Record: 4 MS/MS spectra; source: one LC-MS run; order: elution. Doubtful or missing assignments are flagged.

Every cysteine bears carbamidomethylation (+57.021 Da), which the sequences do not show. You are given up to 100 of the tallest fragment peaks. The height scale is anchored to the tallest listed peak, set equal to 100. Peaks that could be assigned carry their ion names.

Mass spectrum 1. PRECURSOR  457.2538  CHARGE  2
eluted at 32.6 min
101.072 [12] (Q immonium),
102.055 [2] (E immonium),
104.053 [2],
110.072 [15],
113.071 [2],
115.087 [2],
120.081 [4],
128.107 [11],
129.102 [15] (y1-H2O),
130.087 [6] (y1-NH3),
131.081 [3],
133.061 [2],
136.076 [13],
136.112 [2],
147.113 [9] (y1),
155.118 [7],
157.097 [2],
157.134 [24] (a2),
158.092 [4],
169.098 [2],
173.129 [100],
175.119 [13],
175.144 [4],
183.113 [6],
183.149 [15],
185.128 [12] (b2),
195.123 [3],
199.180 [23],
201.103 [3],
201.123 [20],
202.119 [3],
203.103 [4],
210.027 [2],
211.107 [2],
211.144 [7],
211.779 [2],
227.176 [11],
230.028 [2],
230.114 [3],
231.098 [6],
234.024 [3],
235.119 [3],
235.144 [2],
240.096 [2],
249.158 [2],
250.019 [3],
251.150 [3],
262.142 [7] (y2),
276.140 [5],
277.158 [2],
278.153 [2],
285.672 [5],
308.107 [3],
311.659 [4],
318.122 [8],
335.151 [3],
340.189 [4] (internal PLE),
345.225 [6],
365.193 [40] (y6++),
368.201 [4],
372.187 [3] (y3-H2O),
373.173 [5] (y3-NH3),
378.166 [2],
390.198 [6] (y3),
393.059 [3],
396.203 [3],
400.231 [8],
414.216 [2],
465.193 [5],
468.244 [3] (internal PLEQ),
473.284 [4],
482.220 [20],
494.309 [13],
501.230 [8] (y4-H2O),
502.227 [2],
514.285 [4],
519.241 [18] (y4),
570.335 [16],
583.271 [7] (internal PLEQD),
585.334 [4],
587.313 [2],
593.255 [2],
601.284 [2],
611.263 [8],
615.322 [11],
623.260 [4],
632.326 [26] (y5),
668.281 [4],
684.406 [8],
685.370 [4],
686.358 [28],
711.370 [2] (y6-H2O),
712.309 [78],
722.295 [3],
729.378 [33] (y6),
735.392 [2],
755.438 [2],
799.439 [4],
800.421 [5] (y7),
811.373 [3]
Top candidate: IAPLEQDK
Match confidence: secure, 99%
Also possible: none

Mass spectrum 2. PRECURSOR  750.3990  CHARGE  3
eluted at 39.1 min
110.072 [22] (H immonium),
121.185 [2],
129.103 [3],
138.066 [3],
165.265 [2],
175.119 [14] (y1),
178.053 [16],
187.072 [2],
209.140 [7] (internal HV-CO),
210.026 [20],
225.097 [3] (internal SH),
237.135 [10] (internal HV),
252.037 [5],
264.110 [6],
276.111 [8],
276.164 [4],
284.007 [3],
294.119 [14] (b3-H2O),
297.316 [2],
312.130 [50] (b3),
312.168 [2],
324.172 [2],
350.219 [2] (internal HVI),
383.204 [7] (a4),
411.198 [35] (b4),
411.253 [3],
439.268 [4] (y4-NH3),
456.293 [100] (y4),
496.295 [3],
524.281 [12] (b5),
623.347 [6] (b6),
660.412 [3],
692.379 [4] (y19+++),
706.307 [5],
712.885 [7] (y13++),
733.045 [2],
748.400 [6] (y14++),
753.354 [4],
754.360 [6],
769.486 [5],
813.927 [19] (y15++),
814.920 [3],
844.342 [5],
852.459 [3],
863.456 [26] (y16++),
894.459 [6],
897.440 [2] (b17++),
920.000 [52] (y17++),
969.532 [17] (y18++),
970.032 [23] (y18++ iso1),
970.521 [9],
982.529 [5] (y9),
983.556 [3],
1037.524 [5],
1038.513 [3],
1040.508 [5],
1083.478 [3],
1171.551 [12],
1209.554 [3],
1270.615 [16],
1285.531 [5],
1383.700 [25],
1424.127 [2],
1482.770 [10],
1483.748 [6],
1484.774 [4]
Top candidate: SSHVIVMAATNRPNSIDPALR
Match confidence: probable, 90%
Also possible: none

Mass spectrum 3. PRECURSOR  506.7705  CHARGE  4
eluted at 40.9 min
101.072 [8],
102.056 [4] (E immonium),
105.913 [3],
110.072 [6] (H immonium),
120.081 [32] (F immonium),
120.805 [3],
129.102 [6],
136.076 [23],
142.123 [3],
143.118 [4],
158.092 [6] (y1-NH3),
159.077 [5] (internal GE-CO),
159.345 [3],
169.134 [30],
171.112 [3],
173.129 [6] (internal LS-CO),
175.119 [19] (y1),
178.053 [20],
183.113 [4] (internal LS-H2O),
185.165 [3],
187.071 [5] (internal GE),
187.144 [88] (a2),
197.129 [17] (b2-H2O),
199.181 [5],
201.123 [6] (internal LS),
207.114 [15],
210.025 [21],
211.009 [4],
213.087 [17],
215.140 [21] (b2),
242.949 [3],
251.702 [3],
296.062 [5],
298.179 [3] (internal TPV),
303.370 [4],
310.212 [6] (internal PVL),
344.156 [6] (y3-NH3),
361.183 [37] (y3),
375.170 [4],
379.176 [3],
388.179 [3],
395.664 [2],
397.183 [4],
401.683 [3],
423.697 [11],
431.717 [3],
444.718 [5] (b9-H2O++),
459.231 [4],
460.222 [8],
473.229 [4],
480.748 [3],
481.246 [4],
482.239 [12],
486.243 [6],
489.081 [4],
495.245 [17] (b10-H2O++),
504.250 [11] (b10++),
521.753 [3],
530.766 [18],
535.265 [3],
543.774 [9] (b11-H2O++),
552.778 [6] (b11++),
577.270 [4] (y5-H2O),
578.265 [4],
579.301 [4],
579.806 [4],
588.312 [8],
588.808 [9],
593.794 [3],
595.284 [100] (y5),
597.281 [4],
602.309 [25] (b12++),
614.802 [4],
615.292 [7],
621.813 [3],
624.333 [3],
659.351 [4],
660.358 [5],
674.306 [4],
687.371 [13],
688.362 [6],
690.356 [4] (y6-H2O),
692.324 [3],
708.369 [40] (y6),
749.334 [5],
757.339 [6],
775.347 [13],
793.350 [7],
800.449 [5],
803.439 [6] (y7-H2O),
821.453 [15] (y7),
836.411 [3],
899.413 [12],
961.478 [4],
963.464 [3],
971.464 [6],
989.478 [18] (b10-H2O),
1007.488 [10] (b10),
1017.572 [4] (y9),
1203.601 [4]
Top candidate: TIAGSHTHTTPVLLSFGER
Match confidence: probable, 90%
Also possible: none

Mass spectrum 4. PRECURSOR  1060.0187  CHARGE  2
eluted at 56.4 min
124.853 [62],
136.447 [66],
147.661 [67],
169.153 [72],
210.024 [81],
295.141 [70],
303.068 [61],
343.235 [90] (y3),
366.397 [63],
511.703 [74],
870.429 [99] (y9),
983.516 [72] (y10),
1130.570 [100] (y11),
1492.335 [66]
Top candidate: LDPSQYDGLFISNGPGDPVK
Match confidence: uncertain, 60%
Also possible: none of these (uncertain, 40%)

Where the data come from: The protein sample was treated with trypsin for digestion. The fragmentation method was HCD, and the measurements were made on Q Exactive.